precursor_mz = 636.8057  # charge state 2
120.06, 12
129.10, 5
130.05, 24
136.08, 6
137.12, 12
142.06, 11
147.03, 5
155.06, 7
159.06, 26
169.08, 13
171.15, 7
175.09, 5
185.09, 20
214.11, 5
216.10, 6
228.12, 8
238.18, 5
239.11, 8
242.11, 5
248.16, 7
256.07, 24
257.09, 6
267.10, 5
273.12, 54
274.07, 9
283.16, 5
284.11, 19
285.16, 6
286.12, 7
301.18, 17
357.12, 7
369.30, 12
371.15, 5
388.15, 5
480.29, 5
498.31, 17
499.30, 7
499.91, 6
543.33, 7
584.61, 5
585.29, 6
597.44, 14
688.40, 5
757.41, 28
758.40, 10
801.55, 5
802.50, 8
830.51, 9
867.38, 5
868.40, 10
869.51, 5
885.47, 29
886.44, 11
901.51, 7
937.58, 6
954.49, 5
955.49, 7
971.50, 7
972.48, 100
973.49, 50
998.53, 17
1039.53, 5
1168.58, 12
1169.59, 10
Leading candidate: NWSQC(cam)VELAR(+10)
Confidence: very strong, 99%
Runners-up: none in contention
Mods: carbamidomethylation on C5 and a heavy SILAC label on R10
Chemical formula: C47[13C]6H83N13[15N]4O17S
Error: +1.0 ppm
Cleavages seen: 8 of 9
Protein: Ubiquitin-like modifier-activating enzyme 6 (UBA6, A0AVT1)
Residues: 695-704
Neutral mass: 1271.597 Da
Explained peaks:
120.06, 12 [?]
129.10, 5 [?]
130.05, 24 [?]
136.08, 6 [?]
137.12, 12 [?]
142.06, 11 [?]
147.03, 5 [?]
155.06, 7 [?]
159.06, 26 [Imm-W]
169.08, 13 [?]
171.15, 7 [?]
175.09, 5 [?]
185.09, 20 [y1]
214.11, 5 [?]
216.10, 6 [?]
228.12, 8 [?]
238.18, 5 [y2-H2O]
239.11, 8 [y2-NH3]
242.11, 5 [?]
248.16, 7 [?]
256.07, 24 [y2]
257.09, 6 [?]
267.10, 5 [?]
273.12, 54 [a2]
274.07, 9 [?]
283.16, 5 [b2-H2O]
284.11, 19 [b2-NH3]
285.16, 6 [?]
286.12, 7 [?]
301.18, 17 [b2]
357.12, 7 [?]
369.30, 12 [y3]
371.15, 5 [b3-NH3]
388.15, 5 [b3]
480.29, 5 [y4-H2O]
498.31, 17 [y4]
499.30, 7 [?]
499.91, 6 [?]
543.33, 7 [?]
584.61, 5 [?]
585.29, 6 [?]
597.44, 14 [y5]
688.40, 5 [?]
757.41, 28 [y6]
758.40, 10 [y6+i]
801.55, 5 [?]
802.50, 8 [?]
830.51, 9 [?]
867.38, 5 [y7-H2O]
868.40, 10 [y7-NH3]
869.51, 5 [y7-NH3+i]
885.47, 29 [y7]
886.44, 11 [y7+i]
901.51, 7 [?]
937.58, 6 [?]
954.49, 5 [y8-H2O]
955.49, 7 [y8-NH3]
971.50, 7 [?]
972.48, 100 [y8]
973.49, 50 [y8+i]
998.53, 17 [?]
1039.53, 5 [?]
1168.58, 12 [?]
1169.59, 10 [?]

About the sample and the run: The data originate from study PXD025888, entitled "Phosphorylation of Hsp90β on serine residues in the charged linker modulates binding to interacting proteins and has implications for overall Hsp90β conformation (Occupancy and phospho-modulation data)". Organism(s): Homo sapiens. Source instrument: Orbitrap Fusion. Fragment m/z values are accurate only to about 0.5.